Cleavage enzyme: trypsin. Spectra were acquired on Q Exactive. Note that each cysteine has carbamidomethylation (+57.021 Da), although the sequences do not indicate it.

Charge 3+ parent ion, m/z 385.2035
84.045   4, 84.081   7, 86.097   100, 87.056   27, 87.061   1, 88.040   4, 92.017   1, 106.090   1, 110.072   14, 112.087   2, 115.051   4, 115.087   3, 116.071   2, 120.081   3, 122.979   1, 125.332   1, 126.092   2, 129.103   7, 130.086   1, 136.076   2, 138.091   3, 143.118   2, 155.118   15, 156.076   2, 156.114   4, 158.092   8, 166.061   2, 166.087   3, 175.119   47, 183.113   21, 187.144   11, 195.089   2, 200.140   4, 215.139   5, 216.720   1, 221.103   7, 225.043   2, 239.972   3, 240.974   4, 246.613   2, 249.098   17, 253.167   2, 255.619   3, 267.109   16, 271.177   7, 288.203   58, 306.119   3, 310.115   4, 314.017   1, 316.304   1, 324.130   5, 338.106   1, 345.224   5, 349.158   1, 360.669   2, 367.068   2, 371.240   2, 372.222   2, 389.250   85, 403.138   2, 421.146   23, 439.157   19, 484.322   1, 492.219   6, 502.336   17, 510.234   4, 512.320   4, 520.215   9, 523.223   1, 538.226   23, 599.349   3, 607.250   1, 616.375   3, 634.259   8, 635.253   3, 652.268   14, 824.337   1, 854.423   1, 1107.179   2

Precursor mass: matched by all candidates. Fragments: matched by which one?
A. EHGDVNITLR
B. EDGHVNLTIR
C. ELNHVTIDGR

Answer: A (EHGDVNITLR). How many b and y ions match? 10 for A, 8 for B and 1 for C.

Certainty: 0.99
Matched peaks:
m/z 175.12: y1
m/z 288.20: y2
m/z 389.25: y3
m/z 502.34: y4
m/z 616.38: y5
m/z 267.11: b2
m/z 324.13: b3
m/z 439.16: b4
m/z 538.23: b5
m/z 652.27: b6
m/z 158.09: y1-NH3
m/z 271.18: y2-NH3
m/z 371.24: y3-H2O
m/z 372.22: y3-NH3
m/z 484.32: y4-H2O
m/z 599.35: y5-NH3
m/z 249.10: b2-H2O
m/z 306.12: b3-H2O
m/z 421.15: b4-H2O
m/z 520.22: b5-H2O
m/z 634.26: b6-H2O
m/z 510.23: a5
m/z 187.14: internal IT-CO
m/z 195.09: internal HG
m/z 215.14: internal IT
m/z 310.12: internal HGD
m/z 84.05: immonium E-H2O
m/z 86.10: immonium L/I
m/z 87.06: immonium N
m/z 88.04: immonium D
m/z 110.07: immonium H
m/z 112.09: immonium R-NH3